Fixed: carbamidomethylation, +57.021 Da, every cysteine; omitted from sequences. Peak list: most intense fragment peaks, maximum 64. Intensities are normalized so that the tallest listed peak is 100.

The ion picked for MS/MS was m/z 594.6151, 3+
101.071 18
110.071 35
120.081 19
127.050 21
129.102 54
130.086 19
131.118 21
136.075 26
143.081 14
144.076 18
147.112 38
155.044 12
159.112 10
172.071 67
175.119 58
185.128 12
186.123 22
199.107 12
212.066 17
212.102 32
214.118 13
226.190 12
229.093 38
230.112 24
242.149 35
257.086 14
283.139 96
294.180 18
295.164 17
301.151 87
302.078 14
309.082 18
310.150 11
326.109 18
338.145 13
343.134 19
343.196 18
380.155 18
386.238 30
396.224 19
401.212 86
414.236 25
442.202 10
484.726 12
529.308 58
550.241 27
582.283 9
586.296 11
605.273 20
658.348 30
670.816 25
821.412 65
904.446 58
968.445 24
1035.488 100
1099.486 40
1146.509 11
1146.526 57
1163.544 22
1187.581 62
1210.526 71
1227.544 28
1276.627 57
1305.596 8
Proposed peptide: NGGNVLQMM[Oxidation]YEKPER (confidence 0.99)
Modifications: oxidation on M9
Calculated monoisotopic mass: 1780.8236 Da
Mass error: -0.1 ppm
Explained intensity: 52%
Cleavages seen: 12 of 14
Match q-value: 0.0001
Precursor neutral mass: 1780.823 Da
Order taken from the database: N1-G2, P13-E14
Peak identities:
101.071 18 immonium Q
110.071 35 ?
120.081 19 ?
127.050 21 ?
129.102 54 ?
130.086 19 ?
131.118 21 ?
136.075 26 immonium Y
143.081 14 ?
144.076 18 a2
147.112 38 ?
155.044 12 b2-NH3
159.112 10 ?
172.071 67 b2
175.119 58 y1
185.128 12 ?
186.123 22 ?
199.107 12 ?
212.066 17 b3-NH3
212.102 32 ?
214.118 13 ?
226.190 12 ?
229.093 38 b3
230.112 24 ?
242.149 35 ?
257.086 14 ?
283.139 96 ?
294.180 18 ?
295.164 17 ?
301.151 87 ?
302.078 14 ?
309.082 18 ?
310.150 11 ?
326.109 18 b4-NH3
338.145 13 ?
343.134 19 b4
343.196 18 ?
380.155 18 ?
386.238 30 ?
396.224 19 ?
401.212 86 y3
414.236 25 ?
442.202 10 b5
484.726 12 y7^2+
529.308 58 y4
550.241 27 y8^2+
582.283 9 ?
586.296 11 ?
605.273 20 y9-H2O^2+
658.348 30 y5
670.816 25 y10^2+
821.412 65 y6
904.446 58 y7-CH4SO
968.445 24 y7
1035.488 100 y8-CH4SO
1099.486 40 y8
1146.509 11 ?
1146.526 57 ?
1163.544 22 y9-CH4SO
1187.581 62 ?
1210.526 71 y9-NH3
1227.544 28 y9
1276.627 57 y10-CH4SO
1305.596 8 ?

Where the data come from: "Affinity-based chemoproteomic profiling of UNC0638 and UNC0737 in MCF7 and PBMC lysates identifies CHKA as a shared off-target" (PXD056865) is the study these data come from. The sample material stems from Homo sapiens. Experimental condition: strain: peripheral blood mononuclear cells; material: whole cell lysate; extract: affinity pull-down on immobilised UNC0965 (biotinylated UNC0638). Proteolysis: trypsin. Analysis was carried out on Q Exactive. Fragment m/z values are singly charged equivalents where a charge could be assigned, and as recorded otherwise.